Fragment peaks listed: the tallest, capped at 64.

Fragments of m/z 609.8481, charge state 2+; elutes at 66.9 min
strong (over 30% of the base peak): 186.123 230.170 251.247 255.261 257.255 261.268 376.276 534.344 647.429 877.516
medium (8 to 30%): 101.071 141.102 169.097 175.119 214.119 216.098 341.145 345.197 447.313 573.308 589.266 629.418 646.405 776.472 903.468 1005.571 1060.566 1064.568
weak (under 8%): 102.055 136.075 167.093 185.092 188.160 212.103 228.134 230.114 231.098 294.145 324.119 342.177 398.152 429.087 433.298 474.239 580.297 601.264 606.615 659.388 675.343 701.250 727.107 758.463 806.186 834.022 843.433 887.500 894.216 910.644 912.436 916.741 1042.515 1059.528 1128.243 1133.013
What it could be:
1. NVQTELSAK(tmt): firm
Elemental formula: C49[13C]4H92N13[15N]O18
Share of listed intensity explained: 37%
Organism: Mytilus galloprovincialis
Neutral mass: 1217.682 Da
Order not shown by the fragments: N1-V2
Annotation:
376.276 → y1
447.313 → y2
534.344 → y3
647.429 → y4
776.472 → y5
877.516 → y6
1005.571 → y7
214.119 → b2
342.177 → b3
629.418 → y4-H2O
758.463 → y5-H2O
186.123 → a2
101.071 → immonium Q
102.055 → immonium E
230.170 → intact tag

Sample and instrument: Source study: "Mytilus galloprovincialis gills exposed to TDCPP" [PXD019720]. Organism of origin: Mytilus galloprovincialis. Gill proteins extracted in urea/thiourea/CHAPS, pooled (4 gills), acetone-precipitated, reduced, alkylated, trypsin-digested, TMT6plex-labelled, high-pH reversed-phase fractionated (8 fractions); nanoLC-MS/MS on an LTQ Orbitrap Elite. Sample conditions: run type: fraction series; material: gills; mixed conditions: control, solvent control (acetone) and TDCPP 10 µg/L at 7 and 28 days; extract: high pH reversed-phase peptide fraction; fraction: fraction 1. The protein sample was treated with trypsin for digestion. Data acquired on LTQ Orbitrap Elite.